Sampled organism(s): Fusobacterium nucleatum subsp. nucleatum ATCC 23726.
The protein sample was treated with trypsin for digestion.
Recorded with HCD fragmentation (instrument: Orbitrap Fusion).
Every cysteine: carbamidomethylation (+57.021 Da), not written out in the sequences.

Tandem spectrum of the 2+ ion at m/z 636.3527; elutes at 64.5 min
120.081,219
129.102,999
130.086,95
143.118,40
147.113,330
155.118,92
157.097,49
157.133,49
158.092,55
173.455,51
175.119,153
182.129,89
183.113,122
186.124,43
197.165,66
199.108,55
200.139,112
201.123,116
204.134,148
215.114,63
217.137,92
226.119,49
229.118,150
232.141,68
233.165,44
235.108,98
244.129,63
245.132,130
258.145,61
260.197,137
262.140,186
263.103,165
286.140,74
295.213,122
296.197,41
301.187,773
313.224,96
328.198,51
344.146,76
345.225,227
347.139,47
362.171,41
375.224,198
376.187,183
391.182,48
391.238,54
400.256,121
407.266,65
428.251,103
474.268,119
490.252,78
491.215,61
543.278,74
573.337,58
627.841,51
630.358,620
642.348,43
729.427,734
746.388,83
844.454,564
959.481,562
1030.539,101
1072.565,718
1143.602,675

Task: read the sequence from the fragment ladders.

For precursor m/z 636.3527 and charge 2+: neutral mass 1270.691 Da.

The y-ion series, read from the C-terminus, with a start of 19.018 (water plus a proton):
y1 175.119: +156.101 = R
y2 232.141: +57.022 = G
y3 345.225: +113.084 = L/I
y4 474.268: +129.043 = E
y5 573.337: +99.069 = V
y6 630.358: +57.021 = G
y7 729.427: +99.069 = V
y8 844.454: +115.027 = D
y9 959.481: +115.027 = D
y10 1072.565: +113.084 = L/I
y11 1143.602: +71.037 = A
Gap between the last y ion and the whole peptide (MH+): 128.10 = K

The b ions, taken from the N-terminus, build up from a proton (1.007):
b2 200.139: +199.132 = a gap consistent with A + K
b3 313.224: +113.085 = L/I
b4 428.251: +115.027 = D
b5 543.278: +115.027 = D
b6 642.348: +99.070 = V

So the match is KALDDVGVELGR, and its mass works out to 1270.688 Da. Caveat: nothing in these steps tells L from I.

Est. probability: 99%
Fragment assignments: int VG-CO (129.102); int VG (157.097); y1-NH3 (158.092); y1 (175.119); b2-H2O (182.129); b2-NH3 (183.113); b2 (200.139); int LD-CO (201.123); y2-NH3 (215.114); int LD (229.118); y2 (232.141); int GVE (286.140); b3-H2O (295.213); b3-NH3 (296.197); b3 (313.224); y3-NH3 (328.198); int LDD (344.146); y3 (345.225); b4 (428.251); y4 (474.268); b5 (543.278); y5 (573.337); parent-NH3(2+) (627.841); y6 (630.358); b6 (642.348); y7 (729.427); y8 (844.454); y9 (959.481); y10 (1072.565); y11 (1143.602)
Likely co-fragmented peptide: SGVGGGICSVVPGK/2 at m/z 637.33, with y1 (147.113); y2 (204.134); b3 (244.129); y3 (301.187); y4 (400.256); y7 (746.388); y11 (1030.539)